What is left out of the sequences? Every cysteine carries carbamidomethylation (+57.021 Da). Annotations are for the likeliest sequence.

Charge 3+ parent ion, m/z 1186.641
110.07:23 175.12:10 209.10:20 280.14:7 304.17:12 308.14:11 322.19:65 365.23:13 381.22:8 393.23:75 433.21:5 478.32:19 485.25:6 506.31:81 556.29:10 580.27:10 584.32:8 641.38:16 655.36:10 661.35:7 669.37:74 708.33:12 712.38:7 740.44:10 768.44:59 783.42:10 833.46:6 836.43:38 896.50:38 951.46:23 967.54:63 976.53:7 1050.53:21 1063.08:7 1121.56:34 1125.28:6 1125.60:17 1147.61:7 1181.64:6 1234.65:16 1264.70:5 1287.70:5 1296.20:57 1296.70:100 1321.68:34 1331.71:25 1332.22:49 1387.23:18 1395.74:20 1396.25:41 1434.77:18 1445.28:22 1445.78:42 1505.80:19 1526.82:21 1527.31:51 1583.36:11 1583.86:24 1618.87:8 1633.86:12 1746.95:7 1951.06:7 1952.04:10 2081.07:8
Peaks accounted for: y1 (175.12); y3 (433.21); y4 (580.27); y5 (708.33); y6 (836.43); y7 (951.46); y8 (1050.53); y9 (1121.56); y10 (1234.65); y11 (1321.68); y11 2+ (661.35); y12 (1434.77); y13 (1505.80); y14 (1633.86); y15 (1746.95); y17 (1951.06); y20 2+ (1147.61); y23 2+ (1296.20); y24 2+ (1331.71); y25 2+ (1395.74); y26 2+ (1445.28); y27 2+ (1526.82); y28 2+ (1583.36); y29 2+ (1618.87); b3 (322.19); b4 (393.23); b5 (506.31); b6 (669.37); b7 (768.44); b8 (896.50); b9 (967.54); b12 (1264.70); y25-NH3 2+ (1387.23); a4 (365.23); a5 (478.32); a6 (641.38); a7 (740.44); internal-AH (209.10); internal-AHA (280.14); internal-HALY (485.25); imm H (110.07); y23 2+ isotope (1296.70); y24 2+ isotope (1332.22); y25 2+ isotope (1396.25); y26 2+ isotope (1445.78); y27 2+ isotope (1527.31); y28 2+ isotope (1583.86)
What it could be:
* LAHALYVQAPTVTIEGFLQALSLAVDKQFEER, probability 0.99
Modified residues: none
From protein: Pachytene checkpoint protein 2 homolog (TRIP13, Q15645)
Species: Homo sapiens
Order not shown by the fragments: L1-H3, P10-V12, T13-E15, G16-F17

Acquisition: This one is from Homo sapiens. Fragmentation method: HCD.